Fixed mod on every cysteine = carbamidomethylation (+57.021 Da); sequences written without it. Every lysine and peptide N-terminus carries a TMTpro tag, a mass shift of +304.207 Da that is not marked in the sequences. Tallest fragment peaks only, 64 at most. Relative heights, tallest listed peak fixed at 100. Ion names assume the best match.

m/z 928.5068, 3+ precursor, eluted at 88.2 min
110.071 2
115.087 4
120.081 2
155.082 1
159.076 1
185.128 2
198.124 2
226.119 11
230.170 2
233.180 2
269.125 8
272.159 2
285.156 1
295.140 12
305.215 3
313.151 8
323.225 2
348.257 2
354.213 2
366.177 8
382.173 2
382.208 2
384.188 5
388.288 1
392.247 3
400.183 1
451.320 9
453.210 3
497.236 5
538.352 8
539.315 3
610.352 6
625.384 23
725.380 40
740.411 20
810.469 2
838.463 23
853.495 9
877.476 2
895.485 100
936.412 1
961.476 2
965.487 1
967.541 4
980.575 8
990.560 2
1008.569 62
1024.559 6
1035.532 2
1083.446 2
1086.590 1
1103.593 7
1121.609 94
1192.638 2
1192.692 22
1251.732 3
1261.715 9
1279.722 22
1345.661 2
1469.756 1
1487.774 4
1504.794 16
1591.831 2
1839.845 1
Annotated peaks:
451.320 y1 +K
538.352 y2 +S
625.384 y3 +S
740.411 y4 +D
853.495 y5 +L
967.541 y6 +N
1024.559 y7 +G
1121.609 y8 +P
1504.794 y12
1591.831 y13 +S
392.247 b1 +S
539.315 b2 +F
610.352 b3 +A
725.380 b4 +D
838.463 b5 +I
895.485 b6 +G
1008.569 b7 +I
1192.692 b9 +LA
1279.722 b10 +S
1103.593 y8-H2O
1487.774 y12-NH3
877.476 b6-H2O
990.560 b7-H2O
1261.715 b10-H2O
810.469 a5
980.575 a7
1251.732 a10
155.082 internal-PG
159.076 internal-AS
185.128 internal-LA
198.124 internal-PQ-CO
226.119 internal-PQ
269.125 internal-PGN
272.159 internal-LAS
285.156 internal-GNL
295.140 internal-SPQ-H2O
313.151 internal-SPQ
382.208 internal-PGNL
384.188 internal-ASPQ
400.183 internal-SPQS
497.236 internal-PGNLD
120.081 Imm-F
305.215 cleaved tag
Proposed peptide: SFADIGILASPQSAPGNLDSSK, near certain
Formula: C110[13C]14H201N27[15N]4O40
Share of listed intensity explained: 93%
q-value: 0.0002
Protein match: Anion exchange protein (Slc4a7, A0A0K0WYI6)
Protein's organism: Rattus norvegicus

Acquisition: This sample is of Rattus norvegicus origin. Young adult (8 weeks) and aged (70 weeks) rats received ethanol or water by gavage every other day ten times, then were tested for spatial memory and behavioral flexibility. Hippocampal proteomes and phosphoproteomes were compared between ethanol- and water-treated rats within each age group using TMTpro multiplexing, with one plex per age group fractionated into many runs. Cleavage enzyme: trypsin. Run on Q Exactive HF.